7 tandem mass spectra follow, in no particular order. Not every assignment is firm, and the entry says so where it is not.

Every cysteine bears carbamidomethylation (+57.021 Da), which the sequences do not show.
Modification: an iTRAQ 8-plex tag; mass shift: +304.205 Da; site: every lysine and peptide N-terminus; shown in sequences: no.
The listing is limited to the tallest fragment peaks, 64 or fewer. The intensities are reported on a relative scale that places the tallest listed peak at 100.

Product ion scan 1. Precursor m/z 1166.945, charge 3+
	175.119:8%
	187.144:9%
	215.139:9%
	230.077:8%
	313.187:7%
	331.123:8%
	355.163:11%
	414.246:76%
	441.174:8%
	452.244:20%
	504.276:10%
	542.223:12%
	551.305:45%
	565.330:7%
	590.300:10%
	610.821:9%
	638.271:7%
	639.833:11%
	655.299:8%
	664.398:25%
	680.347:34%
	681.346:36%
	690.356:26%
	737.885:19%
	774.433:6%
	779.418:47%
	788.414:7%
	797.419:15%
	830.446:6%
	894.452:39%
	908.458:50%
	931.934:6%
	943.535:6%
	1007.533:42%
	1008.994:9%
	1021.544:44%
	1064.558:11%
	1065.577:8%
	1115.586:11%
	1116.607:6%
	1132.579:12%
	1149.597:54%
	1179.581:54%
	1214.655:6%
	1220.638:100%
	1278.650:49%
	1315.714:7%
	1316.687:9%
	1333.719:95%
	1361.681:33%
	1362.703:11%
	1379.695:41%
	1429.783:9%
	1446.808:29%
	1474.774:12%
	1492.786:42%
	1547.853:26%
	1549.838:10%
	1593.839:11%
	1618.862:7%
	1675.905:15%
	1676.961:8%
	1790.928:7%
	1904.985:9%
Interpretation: M(ox)LVDDIGDVTITNDGATILAQLEVEHPAAR with an M+1 precursor
Estimated confidence: strong
Intensity explained: 85%
Bond coverage: 26 of 29
Observed mass: 3497.813 Da (M+1 peak)
Fragment matches:
	175.119:8% <y1>
	187.144:9% <internal-TI-CO>
	215.139:9% <internal-TI>
	230.077:8% <internal-ND>
	313.187:7% <internal-LAQ>
	331.123:8% <internal-TND>
	355.163:11% <unknown>
	414.246:76% <y4>
	441.174:8% <unknown>
	452.244:20% <b1>
	504.276:10% <unknown>
	542.223:12% <unknown>
	551.305:45% <y5>
	565.330:7% <b2>
	590.300:10% <unknown>
	610.821:9% <y11++>
	638.271:7% <unknown>
	639.833:11% <unknown>
	655.299:8% <unknown>
	664.398:25% <b3>
	680.347:34% <y6>
	681.346:36% <y6 iso1>
	690.356:26% <unknown>
	737.885:19% <unknown>
	774.433:6% <y14++>
	779.418:47% <b4>
	788.414:7% <unknown>
	797.419:15% <unknown>
	830.446:6% <unknown>
	894.452:39% <b5>
	908.458:50% <y8>
	931.934:6% <unknown>
	943.535:6% <b6-CH4SO>
	1007.533:42% <b6>
	1008.994:9% <unknown>
	1021.544:44% <y9>
	1064.558:11% <b7>
	1065.577:8% <unknown>
	1115.586:11% <b8-CH4SO>
	1116.607:6% <unknown>
	1132.579:12% <y10-NH3>
	1149.597:54% <y10>
	1179.581:54% <b8>
	1214.655:6% <b9-CH4SO>
	1220.638:100% <y11>
	1278.650:49% <b9>
	1315.714:7% <y12-H2O>
	1316.687:9% <y12-NH3>
	1333.719:95% <y12>
	1361.681:33% <b10-H2O>
	1362.703:11% <unknown>
	1379.695:41% <b10>
	1429.783:9% <y13-NH3>
	1446.808:29% <y13>
	1474.774:12% <b11-H2O>
	1492.786:42% <b11>
	1547.853:26% <y14>
	1549.838:10% <unknown>
	1593.839:11% <b12>
	1618.862:7% <y15>
	1675.905:15% <y16>
	1676.961:8% <unknown>
	1790.928:7% <y17>
	1904.985:9% <y18>

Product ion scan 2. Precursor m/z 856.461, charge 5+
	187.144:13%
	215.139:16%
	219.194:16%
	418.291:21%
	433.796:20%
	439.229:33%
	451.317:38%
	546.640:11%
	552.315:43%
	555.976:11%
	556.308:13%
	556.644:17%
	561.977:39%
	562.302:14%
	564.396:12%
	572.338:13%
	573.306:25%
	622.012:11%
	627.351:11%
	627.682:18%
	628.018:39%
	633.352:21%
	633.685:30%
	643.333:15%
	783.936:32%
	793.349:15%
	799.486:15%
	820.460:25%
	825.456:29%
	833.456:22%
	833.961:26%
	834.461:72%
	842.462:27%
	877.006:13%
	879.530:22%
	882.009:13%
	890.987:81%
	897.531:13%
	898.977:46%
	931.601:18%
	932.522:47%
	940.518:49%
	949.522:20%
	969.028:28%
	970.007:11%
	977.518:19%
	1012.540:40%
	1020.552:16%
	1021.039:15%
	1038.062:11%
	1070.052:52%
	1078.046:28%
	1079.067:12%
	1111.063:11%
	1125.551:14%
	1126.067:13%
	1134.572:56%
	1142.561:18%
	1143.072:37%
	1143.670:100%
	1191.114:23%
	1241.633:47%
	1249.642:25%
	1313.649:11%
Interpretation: no peptide assigned
Observed mass: 4277.269 Da

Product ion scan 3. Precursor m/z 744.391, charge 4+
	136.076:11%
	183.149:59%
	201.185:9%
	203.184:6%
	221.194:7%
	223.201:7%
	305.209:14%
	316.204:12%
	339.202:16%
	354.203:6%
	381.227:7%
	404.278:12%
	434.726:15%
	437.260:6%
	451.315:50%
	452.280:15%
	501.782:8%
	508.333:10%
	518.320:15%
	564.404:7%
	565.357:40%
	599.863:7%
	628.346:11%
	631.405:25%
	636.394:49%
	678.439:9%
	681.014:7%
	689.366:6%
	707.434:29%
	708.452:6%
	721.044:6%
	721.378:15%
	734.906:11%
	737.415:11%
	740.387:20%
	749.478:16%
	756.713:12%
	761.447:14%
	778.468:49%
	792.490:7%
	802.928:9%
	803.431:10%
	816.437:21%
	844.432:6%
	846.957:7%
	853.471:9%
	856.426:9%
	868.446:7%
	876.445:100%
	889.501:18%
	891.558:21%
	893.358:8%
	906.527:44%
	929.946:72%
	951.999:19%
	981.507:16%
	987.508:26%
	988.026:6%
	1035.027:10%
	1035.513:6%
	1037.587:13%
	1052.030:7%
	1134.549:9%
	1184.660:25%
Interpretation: NVLFPFAFH(ox)CTGM(ox)PIQAAANK
Estimated confidence: very weak
Also possible: NVLFP(ox)FAFHCTGM(ox)PIQAAANK (very weak)
Observed mass: 2973.535 Da
Fragment matches for the leading candidate:
	136.076:11% <unknown>
	183.149:59% <unknown>
	201.185:9% <unknown>
	203.184:6% <unknown>
	221.194:7% <unknown>
	223.201:7% <unknown>
	305.209:14% <whole tag>
	316.204:12% <unknown>
	339.202:16% <internal-PIQ>
	354.203:6% <unknown>
	381.227:7% <y5-NH3++>
	404.278:12% <unknown>
	434.726:15% <unknown>
	437.260:6% <unknown>
	451.315:50% <y1>
	452.280:15% <unknown>
	501.782:8% <unknown>
	508.333:10% <unknown>
	518.320:15% <b2>
	564.404:7% <unknown>
	565.357:40% <y2>
	599.863:7% <unknown>
	628.346:11% <unknown>
	631.405:25% <b3>
	636.394:49% <y3>
	678.439:9% <unknown>
	681.014:7% <unknown>
	689.366:6% <unknown>
	707.434:29% <y4>
	708.452:6% <unknown>
	721.044:6% <unknown>
	721.378:15% <unknown>
	734.906:11% <unknown>
	737.415:11% <unknown>
	740.387:20% <unknown>
	749.478:16% <unknown>
	756.713:12% <unknown>
	761.447:14% <b4-NH3>
	778.468:49% <b4>
	792.490:7% <unknown>
	802.928:9% <unknown>
	803.431:10% <unknown>
	816.437:21% <unknown>
	844.432:6% <unknown>
	846.957:7% <unknown>
	853.471:9% <unknown>
	856.426:9% <b12++>
	868.446:7% <unknown>
	876.445:100% <unknown>
	889.501:18% <y6-NH3>
	891.558:21% <unknown>
	893.358:8% <unknown>
	906.527:44% <y6>
	929.946:72% <b13++>
	951.999:19% <unknown>
	981.507:16% <unknown>
	987.508:26% <unknown>
	988.026:6% <unknown>
	1035.027:10% <unknown>
	1035.513:6% <unknown>
	1037.587:13% <unknown>
	1052.030:7% <unknown>
	1134.549:9% <b17++>
	1184.660:25% <unknown>

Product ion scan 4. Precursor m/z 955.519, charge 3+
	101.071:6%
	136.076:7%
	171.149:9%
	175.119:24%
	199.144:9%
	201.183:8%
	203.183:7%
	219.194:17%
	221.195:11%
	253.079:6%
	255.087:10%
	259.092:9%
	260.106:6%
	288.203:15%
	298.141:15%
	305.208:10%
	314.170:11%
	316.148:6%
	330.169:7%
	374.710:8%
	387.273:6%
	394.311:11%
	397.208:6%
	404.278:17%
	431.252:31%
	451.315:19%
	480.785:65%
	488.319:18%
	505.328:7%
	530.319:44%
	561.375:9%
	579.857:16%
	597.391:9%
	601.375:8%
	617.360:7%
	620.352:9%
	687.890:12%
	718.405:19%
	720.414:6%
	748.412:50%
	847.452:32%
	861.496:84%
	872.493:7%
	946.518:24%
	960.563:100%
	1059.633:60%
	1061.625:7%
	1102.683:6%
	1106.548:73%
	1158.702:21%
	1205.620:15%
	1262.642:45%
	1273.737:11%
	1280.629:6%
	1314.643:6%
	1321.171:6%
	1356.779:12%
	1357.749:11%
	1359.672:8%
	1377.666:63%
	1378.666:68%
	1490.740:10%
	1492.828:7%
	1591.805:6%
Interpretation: VTDGALVVVDTIDGVCVQ(deam)TETVLR
Estimated confidence: very strong
Intensity explained: 68%
Bond coverage: 22 of 23
Observed mass: 2863.535 Da
Fragment matches:
	101.071:6% <unknown>
	136.076:7% <unknown>
	171.149:9% <internal-VV-CO>
	175.119:24% <y1>
	199.144:9% <internal-VV>
	201.183:8% <unknown>
	203.183:7% <unknown>
	219.194:17% <unknown>
	221.195:11% <unknown>
	253.079:6% <unknown>
	255.087:10% <unknown>
	259.092:9% <unknown>
	260.106:6% <internal-VC>
	288.203:15% <y2>
	298.141:15% <internal-VDT-H2O>
	305.208:10% <unknown>
	314.170:11% <internal-VVD>
	316.148:6% <internal-VDT>
	330.169:7% <unknown>
	374.710:8% <unknown>
	387.273:6% <y3>
	394.311:11% <unknown>
	397.208:6% <unknown>
	404.278:17% <b1>
	431.252:31% <unknown>
	451.315:19% <unknown>
	480.785:65% <unknown>
	488.319:18% <y4>
	505.328:7% <b2>
	530.319:44% <unknown>
	561.375:9% <unknown>
	579.857:16% <unknown>
	597.391:9% <unknown>
	601.375:8% <unknown>
	617.360:7% <y5>
	620.352:9% <b3>
	687.890:12% <unknown>
	718.405:19% <y6>
	720.414:6% <a5>
	748.412:50% <b5>
	847.452:32% <y7>
	861.496:84% <b6>
	872.493:7% <unknown>
	946.518:24% <y8>
	960.563:100% <b7>
	1059.633:60% <b8>
	1061.625:7% <unknown>
	1102.683:6% <unknown>
	1106.548:73% <y9>
	1158.702:21% <b9>
	1205.620:15% <y10>
	1262.642:45% <y11>
	1273.737:11% <b10>
	1280.629:6% <unknown>
	1314.643:6% <unknown>
	1321.171:6% <unknown>
	1356.779:12% <b11-H2O>
	1357.749:11% <unknown>
	1359.672:8% <unknown>
	1377.666:63% <y12>
	1378.666:68% <y12 iso1>
	1490.740:10% <y13>
	1492.828:7% <unknown>
	1591.805:6% <y14>

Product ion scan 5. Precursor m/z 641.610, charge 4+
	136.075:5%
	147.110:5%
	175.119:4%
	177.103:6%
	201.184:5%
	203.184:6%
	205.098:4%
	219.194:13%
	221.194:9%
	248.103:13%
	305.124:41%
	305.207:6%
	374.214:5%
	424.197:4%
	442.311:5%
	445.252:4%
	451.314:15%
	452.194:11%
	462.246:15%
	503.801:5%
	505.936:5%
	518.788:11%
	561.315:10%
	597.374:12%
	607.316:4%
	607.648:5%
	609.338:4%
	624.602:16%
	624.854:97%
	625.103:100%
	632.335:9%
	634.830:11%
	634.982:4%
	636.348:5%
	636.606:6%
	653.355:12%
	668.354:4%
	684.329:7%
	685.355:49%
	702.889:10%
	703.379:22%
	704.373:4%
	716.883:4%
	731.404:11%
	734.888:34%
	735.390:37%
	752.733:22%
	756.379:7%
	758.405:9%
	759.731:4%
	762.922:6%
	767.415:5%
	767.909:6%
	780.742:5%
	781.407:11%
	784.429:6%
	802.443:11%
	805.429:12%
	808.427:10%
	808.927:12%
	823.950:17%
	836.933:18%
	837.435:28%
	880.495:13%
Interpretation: EFKGM(ox)QSTLLVATDVAAR with an M+2 precursor
Estimated confidence: moderate
Observed mass: 2562.411 Da (M+2 peak)
Fragment matches:
	136.075:5% <unknown>
	147.110:5% <unknown>
	175.119:4% <y1>
	177.103:6% <unknown>
	201.184:5% <unknown>
	203.184:6% <unknown>
	205.098:4% <unknown>
	219.194:13% <unknown>
	221.194:9% <unknown>
	248.103:13% <unknown>
	305.124:41% <unknown>
	305.207:6% <unknown>
	374.214:5% <unknown>
	424.197:4% <unknown>
	442.311:5% <unknown>
	445.252:4% <unknown>
	451.314:15% <unknown>
	452.194:11% <unknown>
	462.246:15% <unknown>
	503.801:5% <unknown>
	505.936:5% <unknown>
	518.788:11% <unknown>
	561.315:10% <unknown>
	597.374:12% <unknown>
	607.316:4% <unknown>
	607.648:5% <unknown>
	609.338:4% <b5++>
	624.602:16% <unknown>
	624.854:97% <unknown>
	625.103:100% <unknown>
	632.335:9% <y6>
	634.830:11% <unknown>
	634.982:4% <unknown>
	636.348:5% <unknown>
	636.606:6% <parent-H2O++++>
	653.355:12% <unknown>
	668.354:4% <unknown>
	684.329:7% <unknown>
	685.355:49% <y7-H2O>
	702.889:10% <unknown>
	703.379:22% <y7>
	704.373:4% <unknown>
	716.883:4% <b7++>
	731.404:11% <unknown>
	734.888:34% <unknown>
	735.390:37% <unknown>
	752.733:22% <unknown>
	756.379:7% <unknown>
	758.405:9% <b8-H2O++>
	759.731:4% <unknown>
	762.922:6% <unknown>
	767.415:5% <b8++>
	767.909:6% <unknown>
	780.742:5% <unknown>
	781.407:11% <unknown>
	784.429:6% <y8-H2O>
	802.443:11% <y8>
	805.429:12% <unknown>
	808.427:10% <unknown>
	808.927:12% <unknown>
	823.950:17% <b9++>
	836.933:18% <unknown>
	837.435:28% <unknown>
	880.495:13% <b10++>

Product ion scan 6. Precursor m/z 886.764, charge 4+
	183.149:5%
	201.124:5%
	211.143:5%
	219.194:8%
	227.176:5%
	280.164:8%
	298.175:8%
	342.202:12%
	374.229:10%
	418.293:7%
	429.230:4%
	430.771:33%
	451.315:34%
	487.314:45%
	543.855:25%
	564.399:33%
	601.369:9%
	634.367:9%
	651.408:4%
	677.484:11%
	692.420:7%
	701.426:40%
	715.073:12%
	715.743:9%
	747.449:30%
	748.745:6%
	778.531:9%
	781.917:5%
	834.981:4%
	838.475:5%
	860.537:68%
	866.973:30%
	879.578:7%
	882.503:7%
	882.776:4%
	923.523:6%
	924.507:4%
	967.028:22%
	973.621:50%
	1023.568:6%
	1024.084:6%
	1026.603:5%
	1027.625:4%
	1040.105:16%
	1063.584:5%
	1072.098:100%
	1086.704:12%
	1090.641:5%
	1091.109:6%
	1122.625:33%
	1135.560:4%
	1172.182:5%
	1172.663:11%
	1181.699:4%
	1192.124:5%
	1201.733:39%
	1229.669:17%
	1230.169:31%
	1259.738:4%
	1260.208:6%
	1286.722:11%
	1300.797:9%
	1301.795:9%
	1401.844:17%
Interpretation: LSELLLLDVTPLSLGLETAGGVM(ox)TTLIK with a sodium ion in place of a proton (+21.982 Da); the site is not settled
Estimated confidence: strong
Observed mass: 3543.027 Da
Fragment matches:
	183.149:5% <internal-PL-CO>
	201.124:5% <internal-VT>
	211.143:5% <internal-PL>
	219.194:8% <unknown>
	227.176:5% <internal-LL>
	280.164:8% <internal-VTP-H2O>
	298.175:8% <internal-VTP>
	342.202:12% <internal-LLD>
	374.229:10% <unknown>
	418.293:7% <b1>
	429.230:4% <internal-LDVT>
	430.771:33% <unknown>
	451.315:34% <y1>
	487.314:45% <b2-H2O>
	543.855:25% <unknown>
	564.399:33% <y2>
	601.369:9% <unknown>
	634.367:9% <b3>
	651.408:4% <unknown>
	677.484:11% <y3>
	692.420:7% <unknown>
	701.426:40% <unknown>
	715.073:12% <unknown>
	715.743:9% <unknown>
	747.449:30% <b4>
	748.745:6% <unknown>
	778.531:9% <y4>
	781.917:5% <y12++>
	834.981:4% <unknown>
	838.475:5% <unknown>
	860.537:68% <b5>
	866.973:30% <y14++>
	879.578:7% <y5>
	882.503:7% <parent-NH3++++>
	882.776:4% <unknown>
	923.523:6% <y15++>
	924.507:4% <unknown>
	967.028:22% <y16++>
	973.621:50% <b6>
	1023.568:6% <y17++>
	1024.084:6% <unknown>
	1026.603:5% <y6>
	1027.625:4% <unknown>
	1040.105:16% <y18-CH4SO++>
	1063.584:5% <y18-NH3++>
	1072.098:100% <y18++>
	1086.704:12% <b7>
	1090.641:5% <unknown>
	1091.109:6% <unknown>
	1122.625:33% <y19++>
	1135.560:4% <unknown>
	1172.182:5% <unknown>
	1172.663:11% <unknown>
	1181.699:4% <unknown>
	1192.124:5% <unknown>
	1201.733:39% <b8>
	1229.669:17% <y21++>
	1230.169:31% <y21++ iso1>
	1259.738:4% <unknown>
	1260.208:6% <unknown>
	1286.722:11% <unknown>
	1300.797:9% <b9>
	1301.795:9% <b9 iso1>
	1401.844:17% <b10>

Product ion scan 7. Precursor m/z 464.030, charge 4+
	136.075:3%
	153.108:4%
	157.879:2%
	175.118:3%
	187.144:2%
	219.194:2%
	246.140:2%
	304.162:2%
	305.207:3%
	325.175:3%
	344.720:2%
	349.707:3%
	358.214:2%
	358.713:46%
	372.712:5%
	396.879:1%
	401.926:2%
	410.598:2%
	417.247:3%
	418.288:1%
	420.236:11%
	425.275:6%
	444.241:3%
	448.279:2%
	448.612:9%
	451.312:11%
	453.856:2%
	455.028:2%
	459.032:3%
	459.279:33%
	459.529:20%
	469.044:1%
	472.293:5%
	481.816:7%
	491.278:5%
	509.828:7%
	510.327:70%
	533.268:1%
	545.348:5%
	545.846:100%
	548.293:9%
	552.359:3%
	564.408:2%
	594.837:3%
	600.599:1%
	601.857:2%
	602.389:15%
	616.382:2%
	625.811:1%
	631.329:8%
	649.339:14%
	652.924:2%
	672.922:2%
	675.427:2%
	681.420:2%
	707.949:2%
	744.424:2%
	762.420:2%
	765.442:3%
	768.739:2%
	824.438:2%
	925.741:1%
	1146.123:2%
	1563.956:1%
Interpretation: DAGTIAGLKIER with an M+1 precursor
Estimated confidence: very strong
Intensity explained: 67%
Bond coverage: 11 of 11
Observed mass: 1852.091 Da (M+1 peak)
Fragment matches:
	136.075:3% <unknown>
	153.108:4% <unknown>
	157.879:2% <unknown>
	175.118:3% <y1>
	187.144:2% <unknown>
	219.194:2% <unknown>
	246.140:2% <unknown>
	304.162:2% <y2>
	305.207:3% <unknown>
	325.175:3% <unknown>
	344.720:2% <unknown>
	349.707:3% <unknown>
	358.214:2% <unknown>
	358.713:46% <unknown>
	372.712:5% <unknown>
	396.879:1% <unknown>
	401.926:2% <y8+++>
	410.598:2% <unknown>
	417.247:3% <y3>
	418.288:1% <unknown>
	420.236:11% <b1>
	425.275:6% <y4++>
	444.241:3% <unknown>
	448.279:2% <unknown>
	448.612:9% <unknown>
	451.312:11% <unknown>
	453.856:2% <unknown>
	455.028:2% <unknown>
	459.032:3% <unknown>
	459.279:33% <parent-H2O++++>
	459.529:20% <parent-NH3++++>
	469.044:1% <unknown>
	472.293:5% <unknown>
	481.816:7% <y5++>
	491.278:5% <b2>
	509.828:7% <unknown>
	510.327:70% <y6++>
	533.268:1% <unknown>
	545.348:5% <unknown>
	545.846:100% <y7++>
	548.293:9% <b3>
	552.359:3% <unknown>
	564.408:2% <unknown>
	594.837:3% <unknown>
	600.599:1% <unknown>
	601.857:2% <unknown>
	602.389:15% <y8++>
	616.382:2% <unknown>
	625.811:1% <unknown>
	631.329:8% <b4-H2O>
	649.339:14% <b4>
	652.924:2% <y9++>
	672.922:2% <y10-NH3++>
	675.427:2% <internal-KIE>
	681.420:2% <y10++>
	707.949:2% <y11-H2O++>
	744.424:2% <b5-H2O>
	762.420:2% <b5>
	765.442:3% <unknown>
	768.739:2% <unknown>
	824.438:2% <unknown>
	925.741:1% <unknown>
	1146.123:2% <unknown>
	1563.956:1% <unknown>

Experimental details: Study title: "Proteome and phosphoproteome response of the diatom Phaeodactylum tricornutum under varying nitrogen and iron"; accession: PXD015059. The biological material was derived from Phaeodactylum tricornutum. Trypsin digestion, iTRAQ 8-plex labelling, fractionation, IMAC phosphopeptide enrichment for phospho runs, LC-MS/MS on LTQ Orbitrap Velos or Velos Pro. Proteins were cut into peptides with trypsin. Instrument: LTQ Orbitrap Velos.